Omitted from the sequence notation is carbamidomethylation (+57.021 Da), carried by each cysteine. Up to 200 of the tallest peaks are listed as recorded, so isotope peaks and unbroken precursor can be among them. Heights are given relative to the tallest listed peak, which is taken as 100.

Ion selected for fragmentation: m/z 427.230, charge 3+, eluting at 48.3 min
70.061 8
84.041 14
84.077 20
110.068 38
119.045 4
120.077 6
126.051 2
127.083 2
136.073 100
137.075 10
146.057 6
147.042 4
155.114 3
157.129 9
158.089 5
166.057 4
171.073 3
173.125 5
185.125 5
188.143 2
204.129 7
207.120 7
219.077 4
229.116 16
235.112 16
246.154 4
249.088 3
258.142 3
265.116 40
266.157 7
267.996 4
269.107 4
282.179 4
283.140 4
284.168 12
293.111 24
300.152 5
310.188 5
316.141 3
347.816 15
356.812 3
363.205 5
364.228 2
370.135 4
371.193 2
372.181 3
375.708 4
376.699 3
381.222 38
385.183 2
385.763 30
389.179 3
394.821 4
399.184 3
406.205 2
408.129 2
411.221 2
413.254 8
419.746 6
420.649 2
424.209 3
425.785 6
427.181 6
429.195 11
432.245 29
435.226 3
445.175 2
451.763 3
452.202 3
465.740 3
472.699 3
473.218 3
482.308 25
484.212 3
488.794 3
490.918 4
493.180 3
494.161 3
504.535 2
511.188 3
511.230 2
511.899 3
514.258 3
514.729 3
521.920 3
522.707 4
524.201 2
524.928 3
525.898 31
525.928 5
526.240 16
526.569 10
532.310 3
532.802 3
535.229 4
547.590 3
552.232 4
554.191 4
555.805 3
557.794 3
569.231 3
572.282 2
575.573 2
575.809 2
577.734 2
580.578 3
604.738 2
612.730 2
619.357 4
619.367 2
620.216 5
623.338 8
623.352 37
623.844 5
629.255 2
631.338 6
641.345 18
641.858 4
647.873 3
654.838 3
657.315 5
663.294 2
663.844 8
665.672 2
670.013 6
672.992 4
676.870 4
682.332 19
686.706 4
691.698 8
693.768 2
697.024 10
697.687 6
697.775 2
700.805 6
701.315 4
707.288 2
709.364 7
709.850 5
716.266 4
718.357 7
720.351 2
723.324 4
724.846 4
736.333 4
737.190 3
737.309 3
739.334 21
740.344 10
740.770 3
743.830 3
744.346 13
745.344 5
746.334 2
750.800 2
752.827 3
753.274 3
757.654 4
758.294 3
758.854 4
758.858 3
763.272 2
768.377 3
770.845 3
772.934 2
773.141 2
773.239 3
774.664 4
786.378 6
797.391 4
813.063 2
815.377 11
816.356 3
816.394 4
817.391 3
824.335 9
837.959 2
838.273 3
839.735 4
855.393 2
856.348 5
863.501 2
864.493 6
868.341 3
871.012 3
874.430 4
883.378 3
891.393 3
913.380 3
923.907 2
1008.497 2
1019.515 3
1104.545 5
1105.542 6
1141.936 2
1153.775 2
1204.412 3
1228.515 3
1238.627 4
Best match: ESSIIMHPLPR, probability 0.90
Modifications: none
Molecular formula: C56H94N16O16S
Calculated mass: 1278.6754 Da
Explained intensity: 6%
Backbone bonds with an ion: 6 of 10
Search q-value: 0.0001
Source protein: Aspartate carbamoyltransferase (pyrB, A0A1N5UUH5)
Position in protein: 258-268
Order taken from the database: E1-S2, P8-R11
Peak labels: 482.308 y4 | 619.367 y5 | 310.188 y5^2 | 375.708 y6^2 | 863.501 y7 | 432.245 y7^2 | 488.794 y8^2 | 532.310 y9^2 | 399.184 b4-18

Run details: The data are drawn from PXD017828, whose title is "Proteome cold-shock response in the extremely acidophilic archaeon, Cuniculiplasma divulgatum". The sample comes from Cuniculiplasma divulgatum. The digestion used trypsin.